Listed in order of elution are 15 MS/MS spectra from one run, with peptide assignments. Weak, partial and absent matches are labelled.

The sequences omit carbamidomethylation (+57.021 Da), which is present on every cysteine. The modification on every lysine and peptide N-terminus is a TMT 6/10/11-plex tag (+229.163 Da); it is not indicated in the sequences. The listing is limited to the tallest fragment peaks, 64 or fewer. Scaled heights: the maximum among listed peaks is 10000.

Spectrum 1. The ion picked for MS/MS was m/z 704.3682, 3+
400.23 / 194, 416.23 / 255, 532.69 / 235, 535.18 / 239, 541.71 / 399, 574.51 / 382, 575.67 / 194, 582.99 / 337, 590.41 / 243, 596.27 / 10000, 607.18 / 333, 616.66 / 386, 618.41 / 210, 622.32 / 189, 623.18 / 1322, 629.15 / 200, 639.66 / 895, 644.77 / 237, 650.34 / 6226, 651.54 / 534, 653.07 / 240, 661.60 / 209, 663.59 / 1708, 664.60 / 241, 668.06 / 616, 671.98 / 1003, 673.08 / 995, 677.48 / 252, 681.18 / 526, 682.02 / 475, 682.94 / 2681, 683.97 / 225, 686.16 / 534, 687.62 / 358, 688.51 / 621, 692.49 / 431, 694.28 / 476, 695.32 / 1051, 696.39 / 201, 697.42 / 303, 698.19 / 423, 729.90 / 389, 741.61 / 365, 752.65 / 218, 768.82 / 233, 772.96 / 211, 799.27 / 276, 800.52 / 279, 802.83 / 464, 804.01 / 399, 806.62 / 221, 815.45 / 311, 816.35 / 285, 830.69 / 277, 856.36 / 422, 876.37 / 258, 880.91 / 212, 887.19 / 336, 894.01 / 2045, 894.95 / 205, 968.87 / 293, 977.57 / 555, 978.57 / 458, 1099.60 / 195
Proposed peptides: none found

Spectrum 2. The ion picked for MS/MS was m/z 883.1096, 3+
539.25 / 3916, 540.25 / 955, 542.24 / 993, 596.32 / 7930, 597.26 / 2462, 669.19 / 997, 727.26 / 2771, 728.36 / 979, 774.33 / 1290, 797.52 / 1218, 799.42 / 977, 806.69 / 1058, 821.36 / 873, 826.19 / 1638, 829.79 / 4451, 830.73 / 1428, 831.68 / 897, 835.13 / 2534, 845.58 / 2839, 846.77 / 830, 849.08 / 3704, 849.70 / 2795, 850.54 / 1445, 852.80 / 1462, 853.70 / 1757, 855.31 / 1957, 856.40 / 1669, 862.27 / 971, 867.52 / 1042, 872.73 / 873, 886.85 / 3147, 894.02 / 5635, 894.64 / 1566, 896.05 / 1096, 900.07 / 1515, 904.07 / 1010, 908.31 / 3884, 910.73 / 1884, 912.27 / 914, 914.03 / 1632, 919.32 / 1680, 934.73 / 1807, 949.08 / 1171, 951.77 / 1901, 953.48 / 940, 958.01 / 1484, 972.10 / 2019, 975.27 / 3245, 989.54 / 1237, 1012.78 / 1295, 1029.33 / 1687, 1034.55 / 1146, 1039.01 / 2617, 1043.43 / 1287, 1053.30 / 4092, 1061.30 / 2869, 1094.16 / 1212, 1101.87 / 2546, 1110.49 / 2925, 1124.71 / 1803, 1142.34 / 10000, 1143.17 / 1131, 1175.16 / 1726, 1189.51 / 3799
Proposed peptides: unassigned

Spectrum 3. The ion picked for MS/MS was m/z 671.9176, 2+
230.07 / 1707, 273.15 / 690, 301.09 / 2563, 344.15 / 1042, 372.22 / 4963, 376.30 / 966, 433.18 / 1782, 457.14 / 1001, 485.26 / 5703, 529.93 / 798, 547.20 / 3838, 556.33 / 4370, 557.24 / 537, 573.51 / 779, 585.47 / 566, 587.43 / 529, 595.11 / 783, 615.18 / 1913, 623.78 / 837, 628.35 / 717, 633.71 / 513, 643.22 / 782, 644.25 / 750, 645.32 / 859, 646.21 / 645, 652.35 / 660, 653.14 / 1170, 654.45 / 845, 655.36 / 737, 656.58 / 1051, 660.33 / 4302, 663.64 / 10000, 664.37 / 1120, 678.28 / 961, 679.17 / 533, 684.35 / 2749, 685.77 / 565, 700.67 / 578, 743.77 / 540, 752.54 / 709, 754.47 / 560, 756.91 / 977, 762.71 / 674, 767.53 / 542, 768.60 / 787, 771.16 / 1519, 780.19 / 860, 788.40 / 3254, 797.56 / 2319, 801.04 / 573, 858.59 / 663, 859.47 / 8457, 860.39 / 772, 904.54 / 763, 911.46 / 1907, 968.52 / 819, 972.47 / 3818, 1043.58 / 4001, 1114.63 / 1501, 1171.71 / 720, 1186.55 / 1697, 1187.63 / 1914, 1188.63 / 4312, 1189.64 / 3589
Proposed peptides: none found

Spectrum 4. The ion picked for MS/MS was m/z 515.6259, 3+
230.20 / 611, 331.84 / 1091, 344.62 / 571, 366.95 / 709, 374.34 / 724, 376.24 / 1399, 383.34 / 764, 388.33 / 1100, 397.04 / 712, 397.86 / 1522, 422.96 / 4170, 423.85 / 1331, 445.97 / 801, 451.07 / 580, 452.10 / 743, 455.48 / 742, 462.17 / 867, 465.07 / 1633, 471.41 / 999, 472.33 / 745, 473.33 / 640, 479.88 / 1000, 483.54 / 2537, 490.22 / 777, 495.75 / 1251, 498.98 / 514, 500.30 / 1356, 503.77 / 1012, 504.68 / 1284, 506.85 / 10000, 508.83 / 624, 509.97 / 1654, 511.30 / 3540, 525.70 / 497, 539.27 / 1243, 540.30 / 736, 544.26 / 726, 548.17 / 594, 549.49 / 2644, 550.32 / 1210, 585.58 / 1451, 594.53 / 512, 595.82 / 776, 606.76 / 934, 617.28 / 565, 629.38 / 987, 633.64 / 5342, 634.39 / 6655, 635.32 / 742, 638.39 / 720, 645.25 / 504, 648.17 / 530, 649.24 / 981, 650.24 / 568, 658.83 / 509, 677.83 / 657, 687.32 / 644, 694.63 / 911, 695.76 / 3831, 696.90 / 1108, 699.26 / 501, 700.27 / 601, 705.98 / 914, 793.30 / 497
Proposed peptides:
- RFEIACYK (confidence 60%)
Fragment annotation: 376.24 (y1), 539.27 (y2), 699.26 (y3), 506.85 (y6^2), 331.84 (b3^2), 388.33 (b4^2), 503.77 (b6^2), 585.58 (b7^2), 634.39 (a3), 509.97 (p-18^3)

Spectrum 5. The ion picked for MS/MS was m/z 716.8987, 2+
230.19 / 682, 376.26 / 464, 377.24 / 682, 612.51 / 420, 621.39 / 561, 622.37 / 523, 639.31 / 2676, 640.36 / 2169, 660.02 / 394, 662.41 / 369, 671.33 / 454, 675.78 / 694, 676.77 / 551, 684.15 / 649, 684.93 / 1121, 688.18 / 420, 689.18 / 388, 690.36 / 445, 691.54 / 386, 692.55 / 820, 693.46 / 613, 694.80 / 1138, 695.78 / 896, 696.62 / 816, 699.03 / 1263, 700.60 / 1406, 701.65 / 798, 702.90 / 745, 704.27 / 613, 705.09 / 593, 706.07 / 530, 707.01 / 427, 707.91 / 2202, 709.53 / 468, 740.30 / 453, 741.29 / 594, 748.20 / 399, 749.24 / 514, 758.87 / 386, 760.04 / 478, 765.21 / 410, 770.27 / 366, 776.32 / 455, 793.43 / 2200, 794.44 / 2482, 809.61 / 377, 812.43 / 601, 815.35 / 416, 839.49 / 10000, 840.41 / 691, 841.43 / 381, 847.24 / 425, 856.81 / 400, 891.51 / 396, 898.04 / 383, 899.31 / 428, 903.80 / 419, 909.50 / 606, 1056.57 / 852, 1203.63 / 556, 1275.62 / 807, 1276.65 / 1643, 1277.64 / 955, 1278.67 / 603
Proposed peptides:
- FM(ox)DVTFAK (confidence 80%)
Fragment annotation: 376.26 (y1), 794.44 (y5), 909.50 (y6), 1056.57 (y7), 377.24 (b1), 639.31 (b3), 839.49 (b5), 891.51 (y6-18), 621.39 (b3-18), 707.91 (p-18^2), 840.41 (b5+i)

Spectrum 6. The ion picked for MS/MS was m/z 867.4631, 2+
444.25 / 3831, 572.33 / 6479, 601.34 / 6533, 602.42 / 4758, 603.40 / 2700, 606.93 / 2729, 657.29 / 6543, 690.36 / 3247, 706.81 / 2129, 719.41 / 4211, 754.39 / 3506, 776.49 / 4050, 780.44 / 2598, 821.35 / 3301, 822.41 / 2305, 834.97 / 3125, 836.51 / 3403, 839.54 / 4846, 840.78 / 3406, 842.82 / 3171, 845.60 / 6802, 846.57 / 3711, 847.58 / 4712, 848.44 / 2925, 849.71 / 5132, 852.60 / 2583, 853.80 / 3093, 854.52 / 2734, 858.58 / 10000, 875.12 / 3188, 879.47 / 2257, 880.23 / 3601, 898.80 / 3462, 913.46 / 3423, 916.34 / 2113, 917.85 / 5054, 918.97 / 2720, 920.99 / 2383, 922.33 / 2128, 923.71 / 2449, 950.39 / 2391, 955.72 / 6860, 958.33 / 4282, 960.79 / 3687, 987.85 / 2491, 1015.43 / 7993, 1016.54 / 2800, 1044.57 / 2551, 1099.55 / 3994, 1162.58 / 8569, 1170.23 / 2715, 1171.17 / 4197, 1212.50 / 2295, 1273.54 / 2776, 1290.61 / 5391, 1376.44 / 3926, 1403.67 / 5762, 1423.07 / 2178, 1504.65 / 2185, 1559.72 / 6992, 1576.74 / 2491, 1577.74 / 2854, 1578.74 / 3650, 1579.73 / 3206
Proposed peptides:
- TLQFGHMSVTVER (confidence 99%)
Formula: C73[13C]4H125N20[15N]O22S
Protein match: Laminin subunit alpha-5 (LAMA5, O15230)
Location: 2836-2848
Fragment annotation: 690.36 (y6), 821.35 (y7), 958.33 (y8), 1015.43 (y9), 1162.58 (y10), 1290.61 (y11), 1403.67 (y12), 444.25 (b2), 572.33 (b3), 719.41 (b4), 776.49 (b5), 913.46 (b6), 1044.57 (b7), 1559.72 (b12), 780.44 (b12^2), 1273.54 (y11-17), 858.58 (p-18^2), 1016.54 (y9+i)

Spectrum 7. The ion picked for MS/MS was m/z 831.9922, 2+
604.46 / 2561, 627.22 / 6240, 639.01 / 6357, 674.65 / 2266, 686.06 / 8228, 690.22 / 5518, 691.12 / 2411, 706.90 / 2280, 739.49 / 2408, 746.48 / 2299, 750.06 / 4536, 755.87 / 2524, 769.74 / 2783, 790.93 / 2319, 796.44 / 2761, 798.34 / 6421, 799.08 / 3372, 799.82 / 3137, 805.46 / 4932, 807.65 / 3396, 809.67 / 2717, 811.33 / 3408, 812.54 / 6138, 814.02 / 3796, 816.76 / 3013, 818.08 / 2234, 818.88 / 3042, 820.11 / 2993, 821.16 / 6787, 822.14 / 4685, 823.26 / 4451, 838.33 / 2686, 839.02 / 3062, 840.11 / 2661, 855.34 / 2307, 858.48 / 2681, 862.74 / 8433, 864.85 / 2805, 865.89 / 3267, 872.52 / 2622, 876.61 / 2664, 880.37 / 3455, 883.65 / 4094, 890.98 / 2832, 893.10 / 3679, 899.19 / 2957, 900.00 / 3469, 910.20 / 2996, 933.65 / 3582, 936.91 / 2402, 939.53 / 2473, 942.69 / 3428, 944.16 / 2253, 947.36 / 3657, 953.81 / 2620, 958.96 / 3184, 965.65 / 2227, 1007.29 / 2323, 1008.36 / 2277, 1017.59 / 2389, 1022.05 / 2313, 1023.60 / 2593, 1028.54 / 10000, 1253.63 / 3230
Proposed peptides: unassigned

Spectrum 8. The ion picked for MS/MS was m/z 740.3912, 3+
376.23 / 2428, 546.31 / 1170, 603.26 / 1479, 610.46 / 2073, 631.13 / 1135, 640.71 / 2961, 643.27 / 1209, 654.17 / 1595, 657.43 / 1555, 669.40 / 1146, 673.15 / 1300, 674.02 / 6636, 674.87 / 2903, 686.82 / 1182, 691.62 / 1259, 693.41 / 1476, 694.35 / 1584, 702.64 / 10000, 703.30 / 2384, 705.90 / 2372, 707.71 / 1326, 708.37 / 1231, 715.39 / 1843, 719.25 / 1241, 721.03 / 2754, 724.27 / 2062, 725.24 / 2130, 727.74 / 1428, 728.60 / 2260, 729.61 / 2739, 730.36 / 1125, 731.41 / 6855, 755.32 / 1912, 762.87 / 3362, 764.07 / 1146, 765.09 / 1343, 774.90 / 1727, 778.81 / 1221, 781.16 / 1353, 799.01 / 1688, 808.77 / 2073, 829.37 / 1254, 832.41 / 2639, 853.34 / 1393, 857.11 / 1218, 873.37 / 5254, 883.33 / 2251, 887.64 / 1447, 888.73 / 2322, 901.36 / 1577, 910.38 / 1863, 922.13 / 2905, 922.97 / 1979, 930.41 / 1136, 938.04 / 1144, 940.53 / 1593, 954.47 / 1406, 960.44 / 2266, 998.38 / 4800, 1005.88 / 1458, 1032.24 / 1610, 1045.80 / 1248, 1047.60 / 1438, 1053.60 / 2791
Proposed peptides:
- DIHFMPCSGLTGANLK (confidence 20%)
- DIHFMPCSGLTGANIK (confidence 15%)
Fragment annotation for the first candidate: 376.23 (y1), 603.26 (y3), 731.41 (y5), 832.41 (y6), 674.02 (y11^2), 938.04 (y15^2), 873.37 (b5), 694.35 (b10^2), 808.77 (b13^2)

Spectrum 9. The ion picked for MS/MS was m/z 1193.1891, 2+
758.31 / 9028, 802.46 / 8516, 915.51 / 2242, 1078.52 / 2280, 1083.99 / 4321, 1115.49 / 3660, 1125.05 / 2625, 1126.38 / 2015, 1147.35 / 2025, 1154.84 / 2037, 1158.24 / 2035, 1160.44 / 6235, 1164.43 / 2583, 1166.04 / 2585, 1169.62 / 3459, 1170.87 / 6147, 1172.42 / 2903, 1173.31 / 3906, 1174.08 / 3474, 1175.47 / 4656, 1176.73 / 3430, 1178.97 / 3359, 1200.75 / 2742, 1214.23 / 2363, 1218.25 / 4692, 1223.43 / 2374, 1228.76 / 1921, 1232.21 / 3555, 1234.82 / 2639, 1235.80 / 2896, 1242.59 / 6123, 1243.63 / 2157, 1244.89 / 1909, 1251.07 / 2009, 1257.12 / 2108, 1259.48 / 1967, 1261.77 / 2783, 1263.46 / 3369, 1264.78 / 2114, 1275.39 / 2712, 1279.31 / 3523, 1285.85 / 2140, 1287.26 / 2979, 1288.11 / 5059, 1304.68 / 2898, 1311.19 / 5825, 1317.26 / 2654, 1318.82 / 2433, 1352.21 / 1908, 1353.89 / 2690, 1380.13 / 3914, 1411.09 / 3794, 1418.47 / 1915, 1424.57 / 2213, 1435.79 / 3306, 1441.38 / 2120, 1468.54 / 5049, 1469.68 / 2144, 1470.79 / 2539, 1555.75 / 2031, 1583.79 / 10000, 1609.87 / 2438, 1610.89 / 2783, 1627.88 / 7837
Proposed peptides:
- CRPDQLTGLSLLPLSEK (confidence 90%)
Formula: C99[13C]8H183N25[15N]2O31S
Protein match: Plectin (PLEC, Q15149)
Location: 3336-3352
Fragment annotation: 802.46 (y5), 915.51 (y6), 1115.49 (y8), 1228.76 (y9), 1285.85 (y10), 1627.88 (y13), 758.31 (b4), 1470.79 (b11), 1583.79 (b12), 1609.87 (y13-18), 1610.89 (y13-17)

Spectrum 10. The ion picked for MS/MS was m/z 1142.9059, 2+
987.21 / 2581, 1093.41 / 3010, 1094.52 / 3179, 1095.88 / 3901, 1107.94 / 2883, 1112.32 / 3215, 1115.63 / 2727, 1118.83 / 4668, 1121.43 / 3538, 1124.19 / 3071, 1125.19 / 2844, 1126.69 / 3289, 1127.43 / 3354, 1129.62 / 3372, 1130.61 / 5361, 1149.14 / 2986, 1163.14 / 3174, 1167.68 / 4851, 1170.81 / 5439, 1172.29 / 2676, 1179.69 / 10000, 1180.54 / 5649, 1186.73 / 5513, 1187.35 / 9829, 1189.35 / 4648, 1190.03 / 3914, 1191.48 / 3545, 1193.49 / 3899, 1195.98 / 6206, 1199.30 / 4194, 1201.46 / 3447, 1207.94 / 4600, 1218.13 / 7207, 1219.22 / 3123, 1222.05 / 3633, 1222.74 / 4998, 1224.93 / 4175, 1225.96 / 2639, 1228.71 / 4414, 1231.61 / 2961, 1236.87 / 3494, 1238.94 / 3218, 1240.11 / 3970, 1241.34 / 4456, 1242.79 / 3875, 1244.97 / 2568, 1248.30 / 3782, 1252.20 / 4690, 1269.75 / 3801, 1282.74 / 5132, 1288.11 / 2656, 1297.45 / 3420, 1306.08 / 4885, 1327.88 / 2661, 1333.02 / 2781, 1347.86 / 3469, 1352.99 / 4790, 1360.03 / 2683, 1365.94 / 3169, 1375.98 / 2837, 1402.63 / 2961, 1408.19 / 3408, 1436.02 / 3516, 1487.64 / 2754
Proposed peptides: unidentified

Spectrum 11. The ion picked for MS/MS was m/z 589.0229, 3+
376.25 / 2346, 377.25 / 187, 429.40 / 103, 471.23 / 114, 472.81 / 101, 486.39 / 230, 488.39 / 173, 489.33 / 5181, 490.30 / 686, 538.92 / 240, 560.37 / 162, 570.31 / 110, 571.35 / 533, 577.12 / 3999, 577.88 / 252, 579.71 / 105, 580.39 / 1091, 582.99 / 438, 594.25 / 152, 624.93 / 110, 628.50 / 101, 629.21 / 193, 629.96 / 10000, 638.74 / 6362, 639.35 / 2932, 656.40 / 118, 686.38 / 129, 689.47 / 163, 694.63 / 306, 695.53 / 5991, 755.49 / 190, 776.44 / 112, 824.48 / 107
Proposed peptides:
- SEPLVSFSTVLK (confidence 99%)
Formula: C76[13C]8H139N15[15N]2O23
Protein match: Norrin (NDP, Q00604)
Location: 75-86
Fragment annotation: 376.25 (y1), 489.33 (y2), 538.92 (b8^2), 638.74 (b10^2), 695.53 (b11^2), 571.35 (y3-17), 486.39 (b7-18^2), 580.39 (b9-18^2), 629.96 (b10-18^2), 582.99 (p-18^3), 377.25 (y1+i), 490.30 (y2+i)

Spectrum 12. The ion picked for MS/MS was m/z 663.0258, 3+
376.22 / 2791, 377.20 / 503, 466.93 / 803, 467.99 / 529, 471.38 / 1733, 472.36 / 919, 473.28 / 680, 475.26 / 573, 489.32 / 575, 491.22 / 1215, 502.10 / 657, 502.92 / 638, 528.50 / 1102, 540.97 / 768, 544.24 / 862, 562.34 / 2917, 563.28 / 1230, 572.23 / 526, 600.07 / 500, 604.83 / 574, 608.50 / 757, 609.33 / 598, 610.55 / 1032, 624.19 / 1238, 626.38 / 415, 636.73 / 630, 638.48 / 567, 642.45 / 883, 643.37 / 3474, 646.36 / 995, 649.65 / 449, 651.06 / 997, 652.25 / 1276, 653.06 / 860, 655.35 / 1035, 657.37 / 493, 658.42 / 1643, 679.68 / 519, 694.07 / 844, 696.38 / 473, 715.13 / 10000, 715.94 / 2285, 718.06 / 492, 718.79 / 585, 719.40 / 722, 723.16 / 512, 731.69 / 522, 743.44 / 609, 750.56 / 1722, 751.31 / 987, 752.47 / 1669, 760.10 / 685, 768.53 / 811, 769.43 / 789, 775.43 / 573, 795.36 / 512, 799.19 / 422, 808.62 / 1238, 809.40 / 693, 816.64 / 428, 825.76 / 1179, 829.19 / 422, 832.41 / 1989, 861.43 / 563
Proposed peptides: unassigned

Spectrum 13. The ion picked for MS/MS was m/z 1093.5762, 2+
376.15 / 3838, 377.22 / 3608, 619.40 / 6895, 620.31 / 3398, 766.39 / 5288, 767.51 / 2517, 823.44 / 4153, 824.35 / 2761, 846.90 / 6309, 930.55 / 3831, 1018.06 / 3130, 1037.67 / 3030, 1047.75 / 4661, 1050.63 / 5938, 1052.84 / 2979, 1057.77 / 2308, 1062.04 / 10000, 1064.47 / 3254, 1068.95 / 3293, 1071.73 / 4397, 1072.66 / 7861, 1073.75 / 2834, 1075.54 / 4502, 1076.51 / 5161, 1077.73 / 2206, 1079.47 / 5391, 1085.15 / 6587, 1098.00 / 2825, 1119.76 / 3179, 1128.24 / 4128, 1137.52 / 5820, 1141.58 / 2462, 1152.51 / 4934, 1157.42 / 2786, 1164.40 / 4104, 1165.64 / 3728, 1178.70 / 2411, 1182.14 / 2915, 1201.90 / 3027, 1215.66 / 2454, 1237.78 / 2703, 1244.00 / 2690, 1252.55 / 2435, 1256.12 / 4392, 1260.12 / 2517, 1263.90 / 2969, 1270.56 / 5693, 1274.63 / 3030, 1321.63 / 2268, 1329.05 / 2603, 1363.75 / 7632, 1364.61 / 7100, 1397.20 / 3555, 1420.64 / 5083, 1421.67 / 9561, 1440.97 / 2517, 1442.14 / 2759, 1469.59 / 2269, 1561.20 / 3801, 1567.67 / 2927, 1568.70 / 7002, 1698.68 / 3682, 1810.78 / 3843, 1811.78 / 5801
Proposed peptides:
- FLEFGPENCTSWIK (confidence 90%)
Formula: C96[13C]8H154N20[15N]2O27S
Protein match: Crooked neck-like protein 1 (CRNKL1, Q9BZJ0)
Location: 632-645
Fragment annotation: 376.15 (y1), 1137.52 (y7), 1363.75 (y9), 1420.64 (y10), 1567.67 (y11), 619.40 (b3), 766.39 (b4), 823.44 (b5), 1810.78 (b13), 620.31 (b3+i), 767.51 (b4+i), 824.35 (b5+i), 1364.61 (y9+i)

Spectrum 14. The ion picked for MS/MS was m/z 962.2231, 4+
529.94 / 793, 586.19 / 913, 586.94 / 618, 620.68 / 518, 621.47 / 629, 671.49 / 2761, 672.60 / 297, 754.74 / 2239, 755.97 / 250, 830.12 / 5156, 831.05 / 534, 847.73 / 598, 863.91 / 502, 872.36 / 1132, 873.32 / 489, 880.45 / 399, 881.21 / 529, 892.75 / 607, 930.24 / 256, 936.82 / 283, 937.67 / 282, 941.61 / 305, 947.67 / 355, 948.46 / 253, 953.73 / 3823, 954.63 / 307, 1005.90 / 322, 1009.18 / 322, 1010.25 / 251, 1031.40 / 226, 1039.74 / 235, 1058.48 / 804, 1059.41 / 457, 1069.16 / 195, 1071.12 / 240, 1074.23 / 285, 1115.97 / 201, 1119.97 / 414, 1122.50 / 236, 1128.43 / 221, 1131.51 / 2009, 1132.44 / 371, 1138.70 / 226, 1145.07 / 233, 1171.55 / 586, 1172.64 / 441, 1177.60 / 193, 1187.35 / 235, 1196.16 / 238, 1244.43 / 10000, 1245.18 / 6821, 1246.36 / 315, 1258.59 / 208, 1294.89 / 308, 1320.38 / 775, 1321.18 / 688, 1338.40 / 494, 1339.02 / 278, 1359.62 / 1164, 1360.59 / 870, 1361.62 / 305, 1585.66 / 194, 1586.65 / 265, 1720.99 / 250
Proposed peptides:
- NDYSYWLSTPEPM(ox)PMSMAPITGENIRPFISR (confidence 60%)
- NDYSYWLSTPEPMPMSM(ox)APITGENIRPFISR (confidence 15%)
- NDYSYWLSTPEPMPM(ox)SMAPITGENIRPFISR (confidence 15%)
Protein match: Collagen alpha-1(IV) chain (COL4A1, P02462)
Location: 1517-1547
Fragment annotation for the first candidate: 1009.18 (y18^2), 754.74 (y20^3), 1244.43 (y22^2), 830.12 (y22^3), 872.36 (b5), 1058.48 (b6), 1171.55 (b7), 586.19 (b7^2), 1258.59 (b8), 1359.62 (b9), 1585.66 (b11), 671.49 (b9-18^2), 1131.51 (y9 or y20^2), 873.32 (b5+i), 1059.41 (b6+i), 1172.64 (b7+i), 1360.59 (b9+i)

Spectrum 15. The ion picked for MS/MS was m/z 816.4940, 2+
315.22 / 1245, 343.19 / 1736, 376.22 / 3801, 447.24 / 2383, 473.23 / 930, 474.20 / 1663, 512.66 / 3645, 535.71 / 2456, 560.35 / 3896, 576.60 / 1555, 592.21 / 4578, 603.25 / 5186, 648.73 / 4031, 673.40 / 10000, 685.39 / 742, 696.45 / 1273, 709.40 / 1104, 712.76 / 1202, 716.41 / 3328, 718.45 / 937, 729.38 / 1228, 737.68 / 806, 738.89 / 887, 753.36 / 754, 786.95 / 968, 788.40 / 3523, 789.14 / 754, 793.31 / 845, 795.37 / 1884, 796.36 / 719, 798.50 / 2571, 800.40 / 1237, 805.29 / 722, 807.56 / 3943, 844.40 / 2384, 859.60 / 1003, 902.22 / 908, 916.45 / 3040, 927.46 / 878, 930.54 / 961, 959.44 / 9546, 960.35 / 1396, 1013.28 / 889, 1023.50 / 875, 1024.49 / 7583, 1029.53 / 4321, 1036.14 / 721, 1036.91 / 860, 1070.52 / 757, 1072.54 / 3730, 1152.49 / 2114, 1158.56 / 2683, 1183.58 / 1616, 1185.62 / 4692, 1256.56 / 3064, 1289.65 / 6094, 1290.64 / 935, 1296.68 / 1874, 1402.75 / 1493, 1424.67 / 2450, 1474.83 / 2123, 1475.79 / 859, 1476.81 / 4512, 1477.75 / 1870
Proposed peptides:
- IMELQDILAK (confidence 99%)
Formula: C68[13C]8H132N14[15N]2O20S
Protein match: Protein kinase C-binding protein NELL2 (NELL2, Q99435)
Location: 241-250
Fragment annotation: 376.22 (y1), 447.24 (y2), 560.35 (y3), 673.40 (y4), 788.40 (y5), 916.45 (y6), 1029.53 (y7), 1158.56 (y8), 1289.65 (y9), 343.19 (b1), 474.20 (b2), 603.25 (b3), 716.41 (b4), 844.40 (b5), 959.44 (b6), 1072.54 (b7), 1185.62 (b8), 1256.56 (b9), 315.22 (a1), 807.56 (p-18^2), 960.35 (b6+i), 1290.64 (y9+i)

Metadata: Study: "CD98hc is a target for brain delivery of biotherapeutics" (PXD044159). Taxonomy: Homo sapiens. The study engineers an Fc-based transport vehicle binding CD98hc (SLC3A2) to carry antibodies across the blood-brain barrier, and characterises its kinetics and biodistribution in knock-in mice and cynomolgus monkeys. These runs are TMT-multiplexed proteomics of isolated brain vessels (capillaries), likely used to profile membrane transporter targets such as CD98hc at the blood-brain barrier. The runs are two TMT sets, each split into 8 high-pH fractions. Protein digestion was performed with trypsin. Note that the data were acquired on Orbitrap Fusion with CID fragmentation. Low-resolution MS/MS; allow 0.5 m/z on fragment masses.